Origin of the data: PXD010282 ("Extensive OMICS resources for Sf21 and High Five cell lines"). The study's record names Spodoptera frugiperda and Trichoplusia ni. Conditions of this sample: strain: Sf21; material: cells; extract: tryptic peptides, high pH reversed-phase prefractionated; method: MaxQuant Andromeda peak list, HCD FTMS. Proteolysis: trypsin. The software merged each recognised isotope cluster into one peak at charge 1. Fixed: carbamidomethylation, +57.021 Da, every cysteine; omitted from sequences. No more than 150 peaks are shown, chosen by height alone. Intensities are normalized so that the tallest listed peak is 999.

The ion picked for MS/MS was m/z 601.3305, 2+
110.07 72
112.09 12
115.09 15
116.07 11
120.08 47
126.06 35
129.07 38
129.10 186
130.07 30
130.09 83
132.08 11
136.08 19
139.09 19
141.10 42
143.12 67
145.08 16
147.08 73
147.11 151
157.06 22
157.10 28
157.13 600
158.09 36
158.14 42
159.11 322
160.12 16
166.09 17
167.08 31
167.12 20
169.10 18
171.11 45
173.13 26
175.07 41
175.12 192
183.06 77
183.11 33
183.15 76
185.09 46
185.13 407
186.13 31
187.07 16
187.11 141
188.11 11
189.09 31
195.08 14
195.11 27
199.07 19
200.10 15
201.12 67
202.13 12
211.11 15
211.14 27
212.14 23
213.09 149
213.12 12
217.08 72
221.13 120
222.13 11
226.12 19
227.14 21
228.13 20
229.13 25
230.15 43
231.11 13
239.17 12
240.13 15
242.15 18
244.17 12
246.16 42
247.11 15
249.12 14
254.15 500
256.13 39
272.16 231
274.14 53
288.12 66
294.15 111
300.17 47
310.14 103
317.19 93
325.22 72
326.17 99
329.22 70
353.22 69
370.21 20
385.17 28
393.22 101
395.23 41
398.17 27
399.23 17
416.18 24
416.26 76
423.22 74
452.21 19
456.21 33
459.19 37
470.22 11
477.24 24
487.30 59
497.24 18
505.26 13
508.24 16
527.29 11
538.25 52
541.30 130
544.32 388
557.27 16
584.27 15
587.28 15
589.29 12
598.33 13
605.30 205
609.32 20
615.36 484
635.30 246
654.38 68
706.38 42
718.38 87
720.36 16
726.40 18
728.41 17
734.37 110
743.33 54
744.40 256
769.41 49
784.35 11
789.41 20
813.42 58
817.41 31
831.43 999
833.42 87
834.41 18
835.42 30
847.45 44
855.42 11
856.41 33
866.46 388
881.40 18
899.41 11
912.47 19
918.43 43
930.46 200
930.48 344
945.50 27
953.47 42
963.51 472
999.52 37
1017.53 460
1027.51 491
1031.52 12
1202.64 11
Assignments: 175.12 is y1, 246.16 is y2, 317.19 is y3, 416.26 is y4, 487.30 is y5, 544.32 is y6, 615.36 is y7, 744.40 is y8, 831.43 is y9, 1017.53 is y11, 185.13 is b2, 272.16 is b3, 158.09 is y1-NH3, 229.13 is y2-NH3, 300.17 is y3-NH3, 399.23 is y4-NH3, 527.29 is y6-NH3, 598.33 is y7-NH3, 726.40 is y8-H2O, 813.42 is y9-H2O, 999.52 is y11-H2O, 167.12 is b2-H2O, 254.15 is b3-H2O, 353.22 is b4-H2O, 157.13 is a2, 244.17 is a3, 129.07 is int. AG, 143.12 is int. AV-CO, 159.11 is int. SV-CO, 169.10 is int. SV-H2O, 171.11 is int. AV, 173.13 is int. LS-CO, 183.11 is int. LS-H2O, 187.11 is int. SV, 189.09 is int. SE-CO, 199.07 is int. SE-H2O, 200.10 is int. AGA, 201.12 is int. LS, 217.08 is int. SE, 228.13 is int. GAV, 242.15 is int. AVA, 256.13 is int. SVS-H2O, 274.14 is int. SVS, 288.12 is int. SEA, 112.09 is imm R-NH3, 158.14 is a2 13C, 160.12 is int. SV-CO 13C, 186.13 is b2 13C, 202.13 is int. LS 13C
Best hit: ALSVSEAGAVAAR
P(correct): 99%
Lower-ranked matches: none
Elemental formula: C50H88N16O18 | Monoisotopic mass: 1200.6463 Da | Matched intensity: 51% | Bond coverage: 11 of 12 | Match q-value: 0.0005 | Protein match: Uncharacterized protein LOC118276831 isoform X1 (LOC118276831, A0A9R0E061) | Protein positions: 1549-1561 | Protein's organism: Spodoptera frugiperda